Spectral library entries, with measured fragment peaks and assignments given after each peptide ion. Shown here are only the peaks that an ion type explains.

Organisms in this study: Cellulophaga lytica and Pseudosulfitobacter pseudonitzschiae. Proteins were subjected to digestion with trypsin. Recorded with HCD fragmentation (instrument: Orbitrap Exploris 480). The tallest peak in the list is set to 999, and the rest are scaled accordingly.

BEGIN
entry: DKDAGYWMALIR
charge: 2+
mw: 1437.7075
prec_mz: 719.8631
mass	Abund	assignment
1195.595	999	y10
1009.530	833	y8
1080.567	625	y9
789.445	560	y6
952.508	306	y7
226.119	306	b2-H2O
359.157	288	b3
603.365	227	y5
244.130	205	b2
662.348	175	y11++
472.325	136	y4
430.194	136	b4
341.146	132	b3-H2O
104.053	95	immonium M
650.280	93	b6
710.859	86	parent-H2O++
175.121	75	y1
401.287	63	y3
157.134	54	internal AL-CO
288.204	51	y2
185.129	44	internal AL
836.362	34	b7
227.103	34	b2-NH3
315.168	33	internal KDA
342.132	30	b3-NH3
136.076	29	immonium Y
967.407	29	b8
402.201	27	a4
END
Estimated confidence: 99%

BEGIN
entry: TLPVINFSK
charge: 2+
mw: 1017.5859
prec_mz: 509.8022
mass	Abund	assignment
187.144	999	a2
402.735	927	y7++
804.462	735	y7
608.341	587	y5
707.410	326	y6
197.129	195	b2-H2O
215.139	186	b2
495.256	164	y4
129.102	102	y1-H2O
120.081	95	immonium F
147.113	80	y1
571.327	74	internal PVINF
424.256	73	internal PVIN
262.119	68	internal NF
381.214	55	y3
310.212	35	internal LPV
130.086	33	y1-NH3
234.145	32	y2
228.135	29	internal IN
375.202	27	internal INF
478.227	26	y4-NH3
393.733	24	y7-H2O++
591.309	21	y5-NH3
216.137	15	y2-H2O
477.241	15	y4-H2O
327.203	14	internal VIN
END
Estimated confidence: 99%

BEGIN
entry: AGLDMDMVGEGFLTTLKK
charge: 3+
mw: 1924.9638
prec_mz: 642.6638
mass	Abund	assignment
1093.625	999	y10
362.102	490	internal DMD
842.920	332	y15++
907.563	292	y8
1192.693	272	y11
590.388	264	y5
129.102	244	y1-H2O
247.075	243	internal DM
703.472	221	y6
662.369	217	y12++
120.081	211	immonium F
785.397	198	y14++
719.885	197	y13++
147.113	195	y1
129.066	190	b2
143.118	186	internal GL-CO
104.053	178	immonium M
219.081	170	internal DM-CO
357.176	166	b4
547.316	159	y10++
1036.601	159	y9
493.140	141	internal DMDM
286.141	140	internal GLD
229.119	128	internal LD
596.849	126	y11++
242.150	123	b3
489.343	123	y4
275.209	115	y2
378.116	111	internal MDM
102.055	106	immonium E
927.972	105	y17++
171.113	98	internal GL
1438.764	94	y13
187.070	71	internal GE
101.071	70	a2
734.292	69	b7
130.087	67	y1-NH3
475.187	63	internal LDMD
201.124	60	internal LD-CO
585.235	41	b6-H2O
477.183	39	internal MDMV
244.091	38	internal GEG
388.292	37	y3
159.077	36	internal GE-CO
END
Estimated confidence: 99%